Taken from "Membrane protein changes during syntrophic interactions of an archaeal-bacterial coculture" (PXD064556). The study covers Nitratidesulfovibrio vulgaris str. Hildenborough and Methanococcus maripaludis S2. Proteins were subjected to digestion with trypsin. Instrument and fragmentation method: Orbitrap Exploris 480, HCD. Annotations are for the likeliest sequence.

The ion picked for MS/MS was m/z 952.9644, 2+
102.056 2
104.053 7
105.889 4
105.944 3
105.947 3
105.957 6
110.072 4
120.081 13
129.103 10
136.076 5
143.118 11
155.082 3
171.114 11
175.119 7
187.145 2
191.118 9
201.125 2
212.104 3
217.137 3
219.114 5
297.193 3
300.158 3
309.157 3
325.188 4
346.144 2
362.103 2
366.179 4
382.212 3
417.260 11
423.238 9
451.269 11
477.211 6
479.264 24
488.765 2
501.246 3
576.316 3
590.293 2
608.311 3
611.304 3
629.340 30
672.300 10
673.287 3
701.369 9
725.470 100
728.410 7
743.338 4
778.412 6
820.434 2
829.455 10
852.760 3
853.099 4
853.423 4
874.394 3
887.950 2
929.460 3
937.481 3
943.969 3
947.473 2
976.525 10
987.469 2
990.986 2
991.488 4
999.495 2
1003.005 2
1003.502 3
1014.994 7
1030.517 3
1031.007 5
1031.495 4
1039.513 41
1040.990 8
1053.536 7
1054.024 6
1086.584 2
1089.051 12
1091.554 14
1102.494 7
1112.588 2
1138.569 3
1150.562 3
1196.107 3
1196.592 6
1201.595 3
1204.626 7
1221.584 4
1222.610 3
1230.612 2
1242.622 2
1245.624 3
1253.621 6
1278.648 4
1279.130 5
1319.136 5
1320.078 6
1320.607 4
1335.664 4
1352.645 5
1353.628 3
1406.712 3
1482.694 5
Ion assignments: [(104.05, "immonium M"), (120.08, "immonium F"), (136.08, "immonium Y"), (175.12, "y1"), (423.24, "y3"), (701.37, "y12^2"), (999.50, "y9"), (1245.62, "y11"), (1482.69, "b13")]
Proposed sequence: AWMDRFVAAGYVDTFR
Assignment confidence: 90%
Modifications: none
Formula: C88H125N23O23S
Backbone bonds with an ion: 5 of 15
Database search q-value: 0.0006
Protein match: Exodeoxyribonuclease III (xth, Q726D2)
Likely co-fragmented peptide: AVEPGPGGLPPFTNDAMIDFTVPDNRK (3+, m/z 952.48): b2 171.11, b3 300.16, y3 417.26, b7 608.31, y5 629.34, y6 728.41, b9 778.41, y7 829.46, y8 976.53, y9 1091.55, y12 1406.71